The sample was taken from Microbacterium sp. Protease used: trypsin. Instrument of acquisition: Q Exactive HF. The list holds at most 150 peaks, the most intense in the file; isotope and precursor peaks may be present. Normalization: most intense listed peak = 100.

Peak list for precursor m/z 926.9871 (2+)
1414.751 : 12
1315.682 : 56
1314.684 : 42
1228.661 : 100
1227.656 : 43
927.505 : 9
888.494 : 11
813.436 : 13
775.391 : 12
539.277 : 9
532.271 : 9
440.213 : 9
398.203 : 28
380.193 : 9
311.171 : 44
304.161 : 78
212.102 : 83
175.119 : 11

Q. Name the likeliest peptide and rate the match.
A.
1) DLPNVSPELLKDLDER | 99%

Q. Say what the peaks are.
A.
175.119 y(1)
304.161 y(2)
532.271 y(4)
775.391 y(6)
1227.656 y(10)
1314.684 y(11)
440.213 b(4)
539.277 b(5)
311.171 PNV internal
398.203 PNVS internal
1315.682 y(11) iso1

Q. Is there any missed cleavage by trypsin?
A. 1 missed, following K11.

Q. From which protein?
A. DNA-directed RNA polymerase subunit beta (NMQ05_03935, A0ACD4B8C8, Microbacterium maritypicum), residues 764 to 779; it is shared, with other genes numbering 1.

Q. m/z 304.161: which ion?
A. The signal at m/z 304.161 is annotated y(2): the last 2 residues (ER), charge 1+.